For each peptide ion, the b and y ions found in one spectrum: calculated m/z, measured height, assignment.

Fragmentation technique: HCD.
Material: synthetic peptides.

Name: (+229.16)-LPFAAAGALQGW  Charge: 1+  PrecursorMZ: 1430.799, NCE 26
m=1226.709 h=39 b11
m=1169.688 h=100 b10
m=1088.552 h=95 y11
m=1041.629 h=89 b9
m=928.545 h=79 b8
m=857.508 h=25 b7
m=844.431 h=4 y9
m=800.487 h=55 b6
m=773.394 h=5 y8
m=729.450 h=46 b5
m=702.357 h=6 y7
m=658.413 h=31 b4
m=631.320 h=3 y6
m=587.375 h=12 b3
m=440.307 h=2 b2
m=390.177 h=2 y3
m=343.254 h=23 b1

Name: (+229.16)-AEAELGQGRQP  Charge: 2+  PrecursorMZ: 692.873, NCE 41
m=1084.538 h=34 y10
m=985.515 h=20 b8
m=955.496 h=45 y9
m=928.494 h=17 b7
m=800.435 h=41 b6
m=755.416 h=32 y7
m=743.414 h=51 b5
m=642.332 h=21 y6
m=635.341 h=21 b10^2
m=630.330 h=100 b4
m=571.312 h=45 b9^2
m=501.287 h=29 b3
m=430.250 h=66 b2
m=301.207 h=29 b1
m=116.071 h=15 y1

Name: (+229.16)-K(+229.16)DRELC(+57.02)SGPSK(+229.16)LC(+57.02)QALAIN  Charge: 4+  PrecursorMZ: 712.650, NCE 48
m=973.558 h=5 b11^2
m=806.778 h=8 b15^3
m=794.930 h=12 b10^2
m=794.440 h=4 y13^2
m=783.099 h=32 b14^3
m=740.413 h=26 b13^3
m=702.887 h=35 b8^2
m=702.455 h=30 b2
m=687.069 h=25 b12^3
m=674.376 h=5 b7^2
m=649.375 h=55 b11^3
m=630.860 h=5 b6^2
m=587.428 h=12 b1
m=550.845 h=4 b5^2
m=530.289 h=10 b10^3
m=501.278 h=7 b9^3
m=494.303 h=9 b4^2
m=468.927 h=17 b8^3
m=449.920 h=5 b7^3
m=429.782 h=9 b3^2
m=420.909 h=8 b6^3
m=351.731 h=17 b2^2
m=294.218 h=6 b1^2
m=246.145 h=21 y2
m=133.061 h=100 y1

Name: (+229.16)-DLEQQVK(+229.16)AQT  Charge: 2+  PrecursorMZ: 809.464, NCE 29
m=1370.804 h=2 b8
m=1299.767 h=2 b7
m=1273.731 h=11 y9
m=1160.647 h=8 y8
m=1031.605 h=13 y7
m=942.509 h=15 b6
m=903.546 h=9 y6
m=843.441 h=19 b5
m=775.488 h=12 y5
m=749.935 h=100 b9^2
m=715.382 h=12 b4
m=685.906 h=49 b8^2
m=676.419 h=23 y4
m=650.387 h=65 b7^2
m=587.324 h=25 b3
m=458.281 h=13 b2
m=345.197 h=27 b1